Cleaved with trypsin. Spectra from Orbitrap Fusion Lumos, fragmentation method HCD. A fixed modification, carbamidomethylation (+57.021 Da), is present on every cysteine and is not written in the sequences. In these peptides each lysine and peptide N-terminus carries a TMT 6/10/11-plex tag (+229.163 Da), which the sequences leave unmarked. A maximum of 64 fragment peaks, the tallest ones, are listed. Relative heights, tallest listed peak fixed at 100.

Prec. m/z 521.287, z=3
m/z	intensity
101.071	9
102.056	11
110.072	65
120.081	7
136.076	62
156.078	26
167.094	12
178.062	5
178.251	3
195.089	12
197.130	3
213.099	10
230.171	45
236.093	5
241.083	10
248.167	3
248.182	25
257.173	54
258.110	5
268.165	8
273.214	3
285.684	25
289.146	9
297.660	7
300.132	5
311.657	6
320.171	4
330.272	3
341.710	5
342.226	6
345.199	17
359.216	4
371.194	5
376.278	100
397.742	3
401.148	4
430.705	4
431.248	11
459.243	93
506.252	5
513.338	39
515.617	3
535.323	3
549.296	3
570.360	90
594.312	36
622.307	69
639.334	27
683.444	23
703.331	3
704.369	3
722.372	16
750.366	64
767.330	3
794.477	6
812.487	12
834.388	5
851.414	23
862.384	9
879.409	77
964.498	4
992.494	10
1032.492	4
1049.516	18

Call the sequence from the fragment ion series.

Precursor at m/z 521.287 and 3+, hence neutral mass 1560.839 Da.

The y-ion series, read from the C-terminus, with a start of 19.018 (water plus a proton):
y1 376.278: +357.260 = K(+229.16)
y2 513.338: +137.060 = H
y3 570.360: +57.022 = G
y4 683.444: +113.084 = L/I
y5 812.487: +129.043 = E
Beyond the last y ion, up to the whole peptide (MH+): 749.36 = a gap, not read here

b-ion ladder, read starting at the N-terminus, from a single proton (1.007):
b1 345.199: +344.192 = D with the terminal +229.16
b2 459.243: +114.044 = N
b3 622.307: +163.064 = Y
b4 750.366: +128.059 = Q
b5 879.409: +129.043 = E
b6 992.494: +113.085 = L/I
b7 1049.516: +57.022 = G
Gap from the last b ion to MH+ - H2O: 494.32 = a gap that may be H + K(+229.16) (this step gives no order)

The peptide DNYQELGHK is the match, with a theoretical mass of 1560.830 Da. The mass differences alone cannot distinguish L from I.

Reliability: 0.99
Fragment annotation: 376.278 is y1, 459.243 is b2, 570.360 is y3, 879.409 is b5, 622.307 is b3, 110.072 is imm. H, 750.366 is b4, 136.076 is imm. Y, 257.173 is y2++, 230.171 is intact tag, 513.338 is y2, 594.312 is a3, 285.684 is y3++, 851.414 is a5, 683.444 is y4, 1049.516 is b7, 345.199 is b1, 722.372 is a4, 195.089 is int GH, 812.487 is y5, 167.094 is int GH-CO, 431.248 is a2, 102.056 is imm. E, 992.494 is b6, 862.384 is b5-NH3, 101.071 is imm. Q, 342.226 is y4++, 794.477 is y5-H2O, 258.110 is int QE, 371.194 is int QEL, 1032.492 is b7-NH3, 964.498 is a6, 397.742 is y5-H2O++, 515.617 is precursor-NH3+++